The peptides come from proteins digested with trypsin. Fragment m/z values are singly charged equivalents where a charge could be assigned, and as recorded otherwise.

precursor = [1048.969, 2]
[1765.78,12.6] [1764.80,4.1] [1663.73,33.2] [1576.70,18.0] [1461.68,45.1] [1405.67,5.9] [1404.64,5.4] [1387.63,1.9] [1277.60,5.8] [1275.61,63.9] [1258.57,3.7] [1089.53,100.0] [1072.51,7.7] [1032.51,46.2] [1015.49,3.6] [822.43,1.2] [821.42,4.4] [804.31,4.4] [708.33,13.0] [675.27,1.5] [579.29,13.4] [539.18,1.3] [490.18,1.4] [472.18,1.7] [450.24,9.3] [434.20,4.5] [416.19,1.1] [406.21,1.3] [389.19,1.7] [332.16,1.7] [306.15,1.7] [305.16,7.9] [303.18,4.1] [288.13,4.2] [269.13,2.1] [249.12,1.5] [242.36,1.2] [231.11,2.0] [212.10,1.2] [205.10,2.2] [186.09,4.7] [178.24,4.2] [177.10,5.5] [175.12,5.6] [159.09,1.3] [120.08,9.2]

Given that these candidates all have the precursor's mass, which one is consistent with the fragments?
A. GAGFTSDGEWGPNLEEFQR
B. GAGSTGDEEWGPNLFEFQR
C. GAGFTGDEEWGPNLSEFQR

Option A. Number of matched b and y ions: 16 for A, 7 for B and 8 for C.

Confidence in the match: 0.99
Peak labels: 120.08 imm(F); 159.09 imm(W); 175.12 y1; 177.10 internal GF-28; 186.09 b3; 205.10 internal GF; 212.10 internal PN; 231.11 internal FT-18; 249.12 internal FT; 269.13 internal GPN; 288.13 internal GFT-18; 303.18 y2; 306.15 internal GFT; 416.19 b5-18; 434.20 b5; 450.24 y3; 579.29 y4; 675.27 b8-18; 708.33 y5; 804.31 b9-18; 821.42 y6; 1015.49 y8-17; 1032.51 y8; 1072.51 y9-17; 1089.53 y9; 1258.57 y10-17; 1275.61 y10; 1387.63 y11-17; 1404.64 y11; 1461.68 y12; 1576.70 y13; 1663.73 y14; 1764.80 y15